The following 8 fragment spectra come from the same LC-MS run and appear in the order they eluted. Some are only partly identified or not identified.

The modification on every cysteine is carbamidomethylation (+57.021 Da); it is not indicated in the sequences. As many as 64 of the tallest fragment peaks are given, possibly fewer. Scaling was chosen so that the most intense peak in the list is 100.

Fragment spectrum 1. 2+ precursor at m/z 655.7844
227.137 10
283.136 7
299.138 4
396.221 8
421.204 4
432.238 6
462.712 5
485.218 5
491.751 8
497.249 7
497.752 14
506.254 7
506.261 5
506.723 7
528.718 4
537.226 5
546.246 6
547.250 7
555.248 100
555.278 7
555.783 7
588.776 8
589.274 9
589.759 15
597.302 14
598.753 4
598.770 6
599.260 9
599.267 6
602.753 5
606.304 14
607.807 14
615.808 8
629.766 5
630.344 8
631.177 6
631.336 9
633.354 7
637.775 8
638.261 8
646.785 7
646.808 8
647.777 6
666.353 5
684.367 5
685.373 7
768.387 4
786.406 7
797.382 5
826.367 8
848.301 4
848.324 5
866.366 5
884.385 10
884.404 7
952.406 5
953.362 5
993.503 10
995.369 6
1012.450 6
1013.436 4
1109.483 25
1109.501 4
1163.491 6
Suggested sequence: NSPQSS(ph)PTSTPK (0.65) / NSPQS(ph)SPTSTPK (0.25)
The site of the modification is ambiguous.
Protein match: Influenza virus NS1A-binding protein (IVNS1ABP, Q9Y6Y0)
Identified fragments for the first candidate:
  227.137 y2-NH3
  299.138 b3
  432.238 y4
  506.261 y10-H3PO4++
  506.723 y9++
  546.246 y10-H2O++
  555.248 y10++
  589.759 y11-H2O++
  598.770 y11++
  599.267 y11++ M+1
  630.344 y6
  646.785 p-H2O++
  786.406 y8-H3PO4
  866.366 y8-H2O
  884.385 y8
  1012.450 y9
  1109.483 y10

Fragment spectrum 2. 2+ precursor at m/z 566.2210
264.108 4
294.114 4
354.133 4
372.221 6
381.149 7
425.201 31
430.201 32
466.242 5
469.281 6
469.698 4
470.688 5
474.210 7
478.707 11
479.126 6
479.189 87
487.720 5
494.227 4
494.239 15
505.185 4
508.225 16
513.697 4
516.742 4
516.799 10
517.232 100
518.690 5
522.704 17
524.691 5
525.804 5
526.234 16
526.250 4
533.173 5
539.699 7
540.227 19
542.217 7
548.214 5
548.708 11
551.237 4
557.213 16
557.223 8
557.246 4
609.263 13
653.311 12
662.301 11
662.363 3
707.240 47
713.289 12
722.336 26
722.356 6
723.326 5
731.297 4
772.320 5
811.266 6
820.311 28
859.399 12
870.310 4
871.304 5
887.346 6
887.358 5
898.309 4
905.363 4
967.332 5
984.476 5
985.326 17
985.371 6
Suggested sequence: SSHS(ph)LDYDK (0.99)
Modifications: phosphorylation on S4 | Protein match: Protein TASOR (TASOR, Q9UK61)
Identified fragments:
  294.114 b3-H2O
  381.149 b4-H3PO4
  425.201 y3
  430.201 y7-H3PO4++
  479.126 b4
  479.189 y7++
  494.239 b5-H3PO4
  513.697 y8-H2O++
  517.232 p-H3PO4++
  522.704 y8++
  533.173 HS(ph)LD internal
  540.227 y4
  557.213 p-H2O++
  609.263 b6-H3PO4
  653.311 y5
  707.240 b6
  722.336 y6-H3PO4
  772.320 b7-H3PO4
  820.311 y6
  859.399 y7-H3PO4
  870.310 b7
  887.358 b8-H3PO4
  985.326 b8

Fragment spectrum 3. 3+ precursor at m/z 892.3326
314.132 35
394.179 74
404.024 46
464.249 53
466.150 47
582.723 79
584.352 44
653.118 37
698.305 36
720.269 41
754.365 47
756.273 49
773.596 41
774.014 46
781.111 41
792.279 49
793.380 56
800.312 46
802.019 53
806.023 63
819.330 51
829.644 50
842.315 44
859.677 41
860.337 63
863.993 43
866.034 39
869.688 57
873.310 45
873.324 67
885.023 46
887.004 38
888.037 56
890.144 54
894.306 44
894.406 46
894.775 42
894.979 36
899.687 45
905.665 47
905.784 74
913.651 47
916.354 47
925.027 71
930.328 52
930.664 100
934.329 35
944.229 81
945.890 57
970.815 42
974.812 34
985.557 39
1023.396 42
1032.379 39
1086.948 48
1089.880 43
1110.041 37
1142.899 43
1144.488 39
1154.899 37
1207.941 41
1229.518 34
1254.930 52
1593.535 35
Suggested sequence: RPSTAVDEEDEDS(ph)PSECHT(ph)PEK (0.40) / RPSTAVDEEDEDS(ph)PS(ph)ECHTPEK (0.15) / something unlisted (0.45)
The site of the modification is ambiguous.
Identified fragments for the first candidate:
  582.723 y9++
  756.273 b13++
  859.677 p-H3PO4+++
  974.812 y15++
  1142.899 b19-H2O++
  1229.518 b11

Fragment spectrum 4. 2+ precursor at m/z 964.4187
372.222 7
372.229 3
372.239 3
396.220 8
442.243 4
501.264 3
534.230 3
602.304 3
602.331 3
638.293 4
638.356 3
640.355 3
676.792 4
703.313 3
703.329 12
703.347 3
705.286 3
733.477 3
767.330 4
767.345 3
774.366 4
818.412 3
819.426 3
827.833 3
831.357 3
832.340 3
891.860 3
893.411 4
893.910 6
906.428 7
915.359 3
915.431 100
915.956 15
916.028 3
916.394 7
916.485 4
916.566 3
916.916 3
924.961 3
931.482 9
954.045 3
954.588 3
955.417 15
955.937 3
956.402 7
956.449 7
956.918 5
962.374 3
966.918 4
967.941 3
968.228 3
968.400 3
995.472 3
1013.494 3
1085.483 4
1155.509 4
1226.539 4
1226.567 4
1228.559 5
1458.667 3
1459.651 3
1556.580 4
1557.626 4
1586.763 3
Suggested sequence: SRPTSEGS(ph)DIESTEPQK (0.50) / SRPTS(ph)EGSDIESTEPQK (0.20) / S(ph)RPTSEGSDIESTEPQK (0.15) / something unlisted (0.15)
The site of the modification is ambiguous.
Protein match: La-related protein 7 (LARP7, Q4G0J3)
Identified fragments for the first candidate:
  372.222 y3
  442.243 b4
  501.264 y4
  602.304 y5
  705.286 b13-H2O++
  915.431 p-H3PO4++
  931.482 y8
  955.417 p-H2O++
  1228.559 b12-H3PO4
  1556.580 b14

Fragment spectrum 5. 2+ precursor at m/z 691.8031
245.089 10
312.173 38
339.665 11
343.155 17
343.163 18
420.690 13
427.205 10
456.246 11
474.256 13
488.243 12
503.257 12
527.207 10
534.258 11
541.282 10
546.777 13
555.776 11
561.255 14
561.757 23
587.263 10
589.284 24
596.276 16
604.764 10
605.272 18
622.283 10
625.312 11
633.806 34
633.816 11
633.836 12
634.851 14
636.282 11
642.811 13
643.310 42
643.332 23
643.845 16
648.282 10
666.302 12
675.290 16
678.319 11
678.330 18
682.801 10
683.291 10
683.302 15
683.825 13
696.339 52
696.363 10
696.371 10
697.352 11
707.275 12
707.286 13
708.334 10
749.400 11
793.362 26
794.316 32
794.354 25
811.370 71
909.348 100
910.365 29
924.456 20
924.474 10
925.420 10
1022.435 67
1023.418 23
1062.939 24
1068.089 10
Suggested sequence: SSSVLDSS(ph)LDHR (0.95)
Modifications: phosphorylation on S8 | Protein match: Cilia- and flagella-associated protein 97 (CFAP97, Q9P2B7)
Identified fragments:
  312.173 y2
  343.163 b4-H2O
  427.205 y3
  456.246 b5-H2O
  474.256 b5
  555.776 y10-H3PO4++
  561.255 y9++
  589.284 b6
  604.764 y10++
  642.811 p-H3PO4++
  648.282 y11++
  682.801 p-H2O++
  683.291 p-NH3++
  683.302 p-H2O++ M+1
  696.339 y6-H3PO4
  707.286 y5
  794.316 y6
  811.370 y7-H3PO4
  909.348 y7
  924.456 y8-H3PO4
  1022.435 y8

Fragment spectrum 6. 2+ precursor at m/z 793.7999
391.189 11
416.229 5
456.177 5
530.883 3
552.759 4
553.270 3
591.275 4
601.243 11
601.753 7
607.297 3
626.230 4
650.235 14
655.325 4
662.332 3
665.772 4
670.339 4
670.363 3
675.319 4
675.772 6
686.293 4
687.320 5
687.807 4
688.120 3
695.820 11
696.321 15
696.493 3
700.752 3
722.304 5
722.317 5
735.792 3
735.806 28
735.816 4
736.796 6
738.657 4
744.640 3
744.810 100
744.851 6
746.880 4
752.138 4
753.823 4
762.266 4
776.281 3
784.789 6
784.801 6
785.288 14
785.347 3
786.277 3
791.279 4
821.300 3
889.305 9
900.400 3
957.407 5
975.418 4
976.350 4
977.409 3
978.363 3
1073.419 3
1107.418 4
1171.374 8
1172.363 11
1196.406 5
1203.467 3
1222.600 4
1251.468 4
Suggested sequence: WTKPSS(ph)FS(ph)DSER (0.80) / WTKPS(ph)SFS(ph)DSER (0.15)
The site of the modification is ambiguous.
Protein match: LEM domain-containing protein 2 (LEMD2, Q8NC56)
Identified fragments for the first candidate:
  391.189 y3
  416.229 b3
  601.243 y10-H3PO4++
  650.235 y10++
  700.752 y11++
  722.317 y6-H3PO4
  744.810 p-H3PO4++
  784.789 p-H2O++
  785.288 p-NH3++
  889.305 y7-H3PO4
  976.350 y8-H3PO4
  1171.374 y9
  1196.406 b9

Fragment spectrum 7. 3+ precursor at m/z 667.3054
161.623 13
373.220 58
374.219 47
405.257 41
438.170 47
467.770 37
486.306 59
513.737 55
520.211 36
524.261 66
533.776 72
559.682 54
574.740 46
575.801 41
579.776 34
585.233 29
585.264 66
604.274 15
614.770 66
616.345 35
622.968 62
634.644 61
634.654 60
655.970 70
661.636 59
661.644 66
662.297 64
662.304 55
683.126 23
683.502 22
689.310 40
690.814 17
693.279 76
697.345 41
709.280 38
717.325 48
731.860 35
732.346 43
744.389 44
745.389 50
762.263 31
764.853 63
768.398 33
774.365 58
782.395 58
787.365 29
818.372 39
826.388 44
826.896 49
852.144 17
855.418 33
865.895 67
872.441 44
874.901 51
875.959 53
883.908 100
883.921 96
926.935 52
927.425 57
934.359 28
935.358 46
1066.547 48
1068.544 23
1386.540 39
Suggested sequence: FSDSTS(ph)KTPPQEELPTR (0.40) / FSDS(ph)TSKTPPQEELPTR (0.25) / FS(ph)DSTSKTPPQEELPTR (0.20) / FSDSTSKT(ph)PPQEELPTR (0.10)
The site of the modification is ambiguous.
Protein match: DNA endonuclease RBBP8 (RBBP8, Q99708)
Identified fragments for the first candidate:
  373.220 y3
  486.306 y4
  520.211 b5-H2O
  533.776 y9++
  575.801 y10-NH3++
  579.776 b11-H3PO4++
  634.644 p-H3PO4+++
  661.636 p-NH3+++
  693.279 b12++
  731.860 y12++
  744.389 y6
  855.418 y7-NH3
  872.441 y7
  874.901 y15-NH3++
  926.935 y16++
  934.359 b8
  1066.547 y9

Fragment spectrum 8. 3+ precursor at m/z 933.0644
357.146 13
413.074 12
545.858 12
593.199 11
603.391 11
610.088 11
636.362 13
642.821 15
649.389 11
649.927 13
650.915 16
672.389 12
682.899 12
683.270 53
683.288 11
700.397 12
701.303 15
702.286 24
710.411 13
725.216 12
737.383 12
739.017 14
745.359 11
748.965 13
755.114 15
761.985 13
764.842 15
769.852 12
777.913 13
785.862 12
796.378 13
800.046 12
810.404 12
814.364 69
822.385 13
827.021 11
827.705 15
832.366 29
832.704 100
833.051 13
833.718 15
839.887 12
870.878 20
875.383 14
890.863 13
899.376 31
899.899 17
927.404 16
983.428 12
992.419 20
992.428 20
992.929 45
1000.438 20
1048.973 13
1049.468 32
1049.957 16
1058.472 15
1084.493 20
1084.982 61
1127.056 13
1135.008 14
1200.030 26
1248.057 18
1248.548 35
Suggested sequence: (ac)-MEPETALWGPDLQGPEQS(ph)PNDAHR (0.90)
Modifications: acetylation on the N-terminus and phosphorylation on S18 | Protein match: Zinc finger protein 629 (ZNF629, Q9UEG4)
Identified fragments:
  683.270 b6-H2O
  764.842 y13++
  814.364 b7
  870.878 y15++
  875.383 y23+++
  890.863 y16-NH3++
  899.376 y16++
  927.404 p-NH3+++
  983.428 y17-H2O++
  992.419 y17++
  992.929 y17++ M+1
  1000.438 b8
  1048.973 y18++
  1084.493 y19++
  1135.008 y20++
  1248.057 y22++
  1248.548 y22++ M+1

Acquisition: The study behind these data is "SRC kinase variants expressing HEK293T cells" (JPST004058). The sample was prepared from Homo sapiens. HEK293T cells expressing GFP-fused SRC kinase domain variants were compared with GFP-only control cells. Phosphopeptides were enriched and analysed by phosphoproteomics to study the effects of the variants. The sample: strain: HEK293T; material: cell lysate; extract: TiO2 phosphopeptide enrichment. Proteins were digested with trypsin.